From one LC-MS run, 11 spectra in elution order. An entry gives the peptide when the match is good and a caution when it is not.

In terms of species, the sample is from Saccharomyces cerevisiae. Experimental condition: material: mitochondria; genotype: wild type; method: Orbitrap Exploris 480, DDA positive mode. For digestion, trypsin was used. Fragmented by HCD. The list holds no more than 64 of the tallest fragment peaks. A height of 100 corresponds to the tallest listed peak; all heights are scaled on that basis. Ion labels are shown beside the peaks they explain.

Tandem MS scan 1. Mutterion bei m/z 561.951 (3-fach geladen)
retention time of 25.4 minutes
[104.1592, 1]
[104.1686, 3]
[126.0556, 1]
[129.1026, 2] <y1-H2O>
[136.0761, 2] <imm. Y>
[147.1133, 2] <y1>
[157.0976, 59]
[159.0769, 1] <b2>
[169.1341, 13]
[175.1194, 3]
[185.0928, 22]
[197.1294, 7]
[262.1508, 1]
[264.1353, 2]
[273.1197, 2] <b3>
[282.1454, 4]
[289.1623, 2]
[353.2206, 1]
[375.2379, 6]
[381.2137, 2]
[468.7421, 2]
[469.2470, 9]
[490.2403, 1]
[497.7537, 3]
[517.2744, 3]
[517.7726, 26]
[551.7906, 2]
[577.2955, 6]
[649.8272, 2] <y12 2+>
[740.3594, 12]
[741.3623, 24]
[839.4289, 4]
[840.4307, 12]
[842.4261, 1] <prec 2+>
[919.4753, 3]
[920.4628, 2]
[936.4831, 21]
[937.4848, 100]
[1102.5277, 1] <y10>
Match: TGNLPVYSAYKN[Deamidated]GGNK
Est. probability: 0.45
Other contenders: TGNLPVYSAYKNGGN[Deamidated]K (prob. 0.10); another sequence or form (prob. 0.45)
These differ only in where the modification sits.

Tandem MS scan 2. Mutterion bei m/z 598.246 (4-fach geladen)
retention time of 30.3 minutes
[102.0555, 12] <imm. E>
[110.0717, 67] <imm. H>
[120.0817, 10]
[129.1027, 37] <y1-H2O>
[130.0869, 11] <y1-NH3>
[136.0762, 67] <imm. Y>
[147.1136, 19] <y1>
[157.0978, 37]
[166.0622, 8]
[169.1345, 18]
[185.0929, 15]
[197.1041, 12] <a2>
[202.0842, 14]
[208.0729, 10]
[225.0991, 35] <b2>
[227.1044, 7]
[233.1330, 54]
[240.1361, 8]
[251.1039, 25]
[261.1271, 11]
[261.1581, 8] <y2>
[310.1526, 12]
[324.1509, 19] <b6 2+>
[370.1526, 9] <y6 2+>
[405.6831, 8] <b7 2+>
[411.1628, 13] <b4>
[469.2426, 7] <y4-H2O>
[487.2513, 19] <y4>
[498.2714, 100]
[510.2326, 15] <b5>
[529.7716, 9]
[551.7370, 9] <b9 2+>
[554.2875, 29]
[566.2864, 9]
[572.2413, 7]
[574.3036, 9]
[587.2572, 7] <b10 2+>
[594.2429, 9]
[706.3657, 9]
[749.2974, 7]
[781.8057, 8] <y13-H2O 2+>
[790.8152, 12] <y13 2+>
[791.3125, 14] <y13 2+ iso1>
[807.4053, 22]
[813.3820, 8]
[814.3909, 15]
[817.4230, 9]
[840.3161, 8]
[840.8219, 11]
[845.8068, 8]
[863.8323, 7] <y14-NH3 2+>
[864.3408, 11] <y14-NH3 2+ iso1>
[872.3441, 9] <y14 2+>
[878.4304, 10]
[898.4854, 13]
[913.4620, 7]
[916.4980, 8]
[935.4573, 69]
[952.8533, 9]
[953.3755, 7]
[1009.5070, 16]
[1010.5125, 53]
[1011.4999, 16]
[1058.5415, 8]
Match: SHGEVHYYEAEAYDVDPENK plus a calcium ion in place of two protons (+37.947 Da), site not determined
Est. probability: 0.90
Other contenders: none

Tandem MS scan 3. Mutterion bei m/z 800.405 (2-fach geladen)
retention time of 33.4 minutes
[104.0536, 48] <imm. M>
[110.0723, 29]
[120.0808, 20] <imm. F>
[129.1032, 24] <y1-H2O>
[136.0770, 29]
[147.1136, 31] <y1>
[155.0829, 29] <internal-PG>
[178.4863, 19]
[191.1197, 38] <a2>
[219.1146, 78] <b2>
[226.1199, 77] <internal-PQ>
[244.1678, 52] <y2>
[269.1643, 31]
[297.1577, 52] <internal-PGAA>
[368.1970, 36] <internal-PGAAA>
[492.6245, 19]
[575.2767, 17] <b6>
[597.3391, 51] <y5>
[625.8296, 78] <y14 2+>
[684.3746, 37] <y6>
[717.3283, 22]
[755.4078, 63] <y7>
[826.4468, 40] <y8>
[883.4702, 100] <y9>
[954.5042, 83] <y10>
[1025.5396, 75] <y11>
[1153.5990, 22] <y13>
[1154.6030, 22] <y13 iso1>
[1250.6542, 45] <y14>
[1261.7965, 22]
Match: FAMPGAAAGAASPQQPK
Est. probability: 0.99
Other contenders: none
Calculated monoisotopic mass: 1598.7875 Da; Bond coverage: 12 of 16

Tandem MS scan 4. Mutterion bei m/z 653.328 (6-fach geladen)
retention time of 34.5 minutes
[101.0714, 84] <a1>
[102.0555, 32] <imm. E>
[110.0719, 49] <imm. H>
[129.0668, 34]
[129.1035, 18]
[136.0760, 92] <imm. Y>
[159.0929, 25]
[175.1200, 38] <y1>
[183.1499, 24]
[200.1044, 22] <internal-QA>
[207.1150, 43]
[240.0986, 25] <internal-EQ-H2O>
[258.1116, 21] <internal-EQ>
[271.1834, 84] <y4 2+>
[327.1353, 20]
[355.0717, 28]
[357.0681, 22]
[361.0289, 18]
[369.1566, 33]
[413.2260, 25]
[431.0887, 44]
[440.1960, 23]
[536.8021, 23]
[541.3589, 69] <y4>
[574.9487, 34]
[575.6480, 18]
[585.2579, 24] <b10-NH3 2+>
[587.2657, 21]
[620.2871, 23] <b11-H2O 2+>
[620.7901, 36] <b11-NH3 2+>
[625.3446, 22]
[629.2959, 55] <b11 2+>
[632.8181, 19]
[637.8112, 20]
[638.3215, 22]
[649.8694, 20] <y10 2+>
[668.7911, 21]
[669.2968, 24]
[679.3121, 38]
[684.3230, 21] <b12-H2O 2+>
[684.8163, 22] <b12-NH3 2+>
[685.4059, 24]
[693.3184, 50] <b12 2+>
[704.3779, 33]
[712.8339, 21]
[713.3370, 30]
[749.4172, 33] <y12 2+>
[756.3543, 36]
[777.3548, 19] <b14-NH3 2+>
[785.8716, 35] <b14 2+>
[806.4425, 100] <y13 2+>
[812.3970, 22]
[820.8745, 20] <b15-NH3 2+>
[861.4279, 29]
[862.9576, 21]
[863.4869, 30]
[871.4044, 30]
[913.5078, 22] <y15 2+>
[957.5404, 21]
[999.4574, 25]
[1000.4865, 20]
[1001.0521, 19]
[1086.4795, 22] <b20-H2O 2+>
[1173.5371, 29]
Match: QLQAQHHPDMAQQGSEQSSTLNQAYHTLKDPLRR selected as M+1
Est. probability: 0.85
Other contenders: another sequence or form (prob. 0.15)
Calculated monoisotopic mass: 3912.9038 Da; Bond coverage: 9 of 33

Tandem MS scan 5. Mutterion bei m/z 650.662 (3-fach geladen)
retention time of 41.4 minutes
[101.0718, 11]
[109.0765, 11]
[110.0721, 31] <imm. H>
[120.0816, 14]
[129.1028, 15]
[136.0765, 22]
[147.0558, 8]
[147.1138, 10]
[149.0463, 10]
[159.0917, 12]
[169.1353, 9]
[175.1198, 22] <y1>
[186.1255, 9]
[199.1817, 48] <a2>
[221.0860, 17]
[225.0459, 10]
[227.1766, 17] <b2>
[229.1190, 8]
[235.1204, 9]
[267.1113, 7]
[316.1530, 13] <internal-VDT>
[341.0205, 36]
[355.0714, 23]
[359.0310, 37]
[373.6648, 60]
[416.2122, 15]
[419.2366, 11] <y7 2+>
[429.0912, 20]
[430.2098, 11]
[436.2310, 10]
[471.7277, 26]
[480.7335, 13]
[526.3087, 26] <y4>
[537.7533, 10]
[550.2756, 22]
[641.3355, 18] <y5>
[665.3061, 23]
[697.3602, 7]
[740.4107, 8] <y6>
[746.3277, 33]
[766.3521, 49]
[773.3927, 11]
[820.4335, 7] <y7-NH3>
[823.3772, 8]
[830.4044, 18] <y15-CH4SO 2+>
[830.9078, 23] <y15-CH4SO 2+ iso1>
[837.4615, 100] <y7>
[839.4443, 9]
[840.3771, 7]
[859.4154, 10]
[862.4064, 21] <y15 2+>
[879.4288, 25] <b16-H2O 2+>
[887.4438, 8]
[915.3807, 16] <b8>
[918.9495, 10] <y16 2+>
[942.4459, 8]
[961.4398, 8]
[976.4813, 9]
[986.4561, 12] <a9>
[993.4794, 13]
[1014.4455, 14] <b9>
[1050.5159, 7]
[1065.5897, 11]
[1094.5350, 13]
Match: LLDTDTSM[Oxidation]VVPVDTHIR, carrying a sodium ion in place of a proton (+21.982 Da) at an undetermined site
Est. probability: 0.90
Other contenders: none

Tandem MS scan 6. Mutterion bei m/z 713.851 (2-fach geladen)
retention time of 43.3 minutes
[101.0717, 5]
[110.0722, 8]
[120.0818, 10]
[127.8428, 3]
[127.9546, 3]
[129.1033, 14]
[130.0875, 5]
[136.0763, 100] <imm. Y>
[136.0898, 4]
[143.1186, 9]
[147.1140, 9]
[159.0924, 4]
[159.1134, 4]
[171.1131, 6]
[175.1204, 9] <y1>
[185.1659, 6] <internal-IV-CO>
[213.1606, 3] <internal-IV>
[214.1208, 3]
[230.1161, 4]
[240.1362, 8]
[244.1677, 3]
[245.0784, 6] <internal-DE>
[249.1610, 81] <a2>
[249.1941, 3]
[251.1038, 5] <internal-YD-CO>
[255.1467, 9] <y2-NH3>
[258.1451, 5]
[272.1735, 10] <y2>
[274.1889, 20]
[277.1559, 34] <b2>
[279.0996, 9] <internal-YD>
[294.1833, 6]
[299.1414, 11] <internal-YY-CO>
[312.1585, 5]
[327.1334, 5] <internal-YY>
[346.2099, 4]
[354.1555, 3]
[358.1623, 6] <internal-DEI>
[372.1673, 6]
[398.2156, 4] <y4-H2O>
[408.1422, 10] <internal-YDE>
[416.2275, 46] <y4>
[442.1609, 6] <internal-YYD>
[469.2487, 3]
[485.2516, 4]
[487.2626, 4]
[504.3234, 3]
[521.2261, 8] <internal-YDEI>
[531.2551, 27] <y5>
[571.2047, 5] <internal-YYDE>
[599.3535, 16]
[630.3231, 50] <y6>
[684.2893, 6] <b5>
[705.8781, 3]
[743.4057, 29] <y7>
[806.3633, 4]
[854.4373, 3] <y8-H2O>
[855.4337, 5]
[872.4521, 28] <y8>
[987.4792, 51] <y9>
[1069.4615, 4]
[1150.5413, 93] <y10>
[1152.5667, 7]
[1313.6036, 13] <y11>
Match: IYYDEIVN[Deamidated]GSPR
Est. probability: 0.99
Other contenders: none
Calculated monoisotopic mass: 1425.6776 Da; Bond coverage: 10 of 11

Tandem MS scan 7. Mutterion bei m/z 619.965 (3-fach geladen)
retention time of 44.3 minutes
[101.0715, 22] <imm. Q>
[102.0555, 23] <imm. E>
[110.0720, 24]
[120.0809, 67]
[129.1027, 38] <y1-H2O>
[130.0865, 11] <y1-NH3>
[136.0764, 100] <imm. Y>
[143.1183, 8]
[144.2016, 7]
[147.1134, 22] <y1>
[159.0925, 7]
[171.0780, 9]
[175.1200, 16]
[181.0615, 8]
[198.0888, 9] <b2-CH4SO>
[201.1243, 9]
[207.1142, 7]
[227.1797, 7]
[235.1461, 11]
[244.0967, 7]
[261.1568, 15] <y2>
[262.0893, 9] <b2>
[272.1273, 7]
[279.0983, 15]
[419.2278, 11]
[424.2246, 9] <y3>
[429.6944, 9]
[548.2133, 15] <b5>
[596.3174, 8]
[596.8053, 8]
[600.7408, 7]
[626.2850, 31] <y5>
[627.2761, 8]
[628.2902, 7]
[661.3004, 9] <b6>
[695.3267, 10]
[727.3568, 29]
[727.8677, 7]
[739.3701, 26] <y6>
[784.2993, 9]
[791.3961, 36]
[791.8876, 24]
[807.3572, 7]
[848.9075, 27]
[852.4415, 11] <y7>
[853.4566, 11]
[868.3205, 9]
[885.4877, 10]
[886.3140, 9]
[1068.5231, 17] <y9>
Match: NM[Oxidation]GTQIQSEIISDYNK selected as M+1
Est. probability: 0.99
Other contenders: none
Calculated monoisotopic mass: 1855.8622 Da; Bond coverage: 10 of 15

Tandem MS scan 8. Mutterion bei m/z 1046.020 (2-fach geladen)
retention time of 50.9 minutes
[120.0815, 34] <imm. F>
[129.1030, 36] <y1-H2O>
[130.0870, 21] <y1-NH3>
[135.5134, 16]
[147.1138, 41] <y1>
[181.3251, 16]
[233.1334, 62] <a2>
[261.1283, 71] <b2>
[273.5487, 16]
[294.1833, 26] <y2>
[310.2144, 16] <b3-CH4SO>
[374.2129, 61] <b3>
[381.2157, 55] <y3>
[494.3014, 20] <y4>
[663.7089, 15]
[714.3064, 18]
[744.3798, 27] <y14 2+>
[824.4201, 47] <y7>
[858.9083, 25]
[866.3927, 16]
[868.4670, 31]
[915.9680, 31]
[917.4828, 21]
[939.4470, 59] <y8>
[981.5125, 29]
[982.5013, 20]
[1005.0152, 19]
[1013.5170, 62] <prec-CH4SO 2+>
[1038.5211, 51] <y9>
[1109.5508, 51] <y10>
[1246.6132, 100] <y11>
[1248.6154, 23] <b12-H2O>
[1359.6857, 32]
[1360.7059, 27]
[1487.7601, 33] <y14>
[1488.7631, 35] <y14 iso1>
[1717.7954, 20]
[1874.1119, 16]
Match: M[Oxidation]LINDGAIHAVDSNELSFK selected as M+1
Est. probability: 0.98
Other contenders: none
Calculated monoisotopic mass: 2089.0150 Da; Bond coverage: 12 of 18

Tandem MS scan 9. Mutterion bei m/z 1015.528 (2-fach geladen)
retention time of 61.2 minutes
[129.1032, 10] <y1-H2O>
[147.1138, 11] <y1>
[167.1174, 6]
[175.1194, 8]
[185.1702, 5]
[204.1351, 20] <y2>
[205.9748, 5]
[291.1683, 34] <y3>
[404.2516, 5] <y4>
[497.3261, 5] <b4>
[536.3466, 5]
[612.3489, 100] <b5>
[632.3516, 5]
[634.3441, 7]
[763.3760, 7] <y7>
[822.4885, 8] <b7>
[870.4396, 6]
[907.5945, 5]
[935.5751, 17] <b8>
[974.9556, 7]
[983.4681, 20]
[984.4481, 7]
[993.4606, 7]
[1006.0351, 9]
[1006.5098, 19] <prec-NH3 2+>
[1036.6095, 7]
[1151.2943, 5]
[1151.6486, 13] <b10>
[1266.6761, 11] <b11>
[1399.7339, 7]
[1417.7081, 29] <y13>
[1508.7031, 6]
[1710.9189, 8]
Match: RLNLDPLLTDDMNNLSGK selected as M+1
Est. probability: 0.99
Other contenders: none
Calculated monoisotopic mass: 2028.0310 Da; Bond coverage: 10 of 17

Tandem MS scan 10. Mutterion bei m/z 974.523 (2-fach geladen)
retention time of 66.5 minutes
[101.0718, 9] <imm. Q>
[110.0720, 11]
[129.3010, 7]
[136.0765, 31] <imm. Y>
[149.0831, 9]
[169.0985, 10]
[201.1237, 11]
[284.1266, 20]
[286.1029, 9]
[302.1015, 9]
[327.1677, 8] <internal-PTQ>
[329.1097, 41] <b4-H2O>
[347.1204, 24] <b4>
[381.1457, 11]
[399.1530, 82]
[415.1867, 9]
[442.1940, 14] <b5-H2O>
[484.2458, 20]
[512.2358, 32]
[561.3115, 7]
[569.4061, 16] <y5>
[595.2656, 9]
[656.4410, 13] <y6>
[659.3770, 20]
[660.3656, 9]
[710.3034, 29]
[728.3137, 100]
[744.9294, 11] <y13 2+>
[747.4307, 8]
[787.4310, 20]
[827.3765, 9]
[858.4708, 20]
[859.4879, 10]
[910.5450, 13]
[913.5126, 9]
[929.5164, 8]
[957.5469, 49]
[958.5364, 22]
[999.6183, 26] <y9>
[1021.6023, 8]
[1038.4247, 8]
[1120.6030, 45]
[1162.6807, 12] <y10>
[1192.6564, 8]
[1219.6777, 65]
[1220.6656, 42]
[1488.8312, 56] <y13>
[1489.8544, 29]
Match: SN[Deamidated]GSIPTQYTELSPLLVK
Est. probability: 0.70
Other contenders: another sequence or form (prob. 0.30)

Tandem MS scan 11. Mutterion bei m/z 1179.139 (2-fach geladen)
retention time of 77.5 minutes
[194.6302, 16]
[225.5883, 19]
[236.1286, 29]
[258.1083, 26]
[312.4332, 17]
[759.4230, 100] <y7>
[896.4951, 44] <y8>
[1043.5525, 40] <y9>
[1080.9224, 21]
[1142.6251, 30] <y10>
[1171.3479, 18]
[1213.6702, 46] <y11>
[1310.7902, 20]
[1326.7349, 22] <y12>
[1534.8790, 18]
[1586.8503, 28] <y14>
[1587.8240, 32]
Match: LLGSASAGIMEIAVFHPVDTISK selected as M+1
Est. probability: 0.90
Other contenders: none
Calculated monoisotopic mass: 2355.2508 Da; Bond coverage: 7 of 22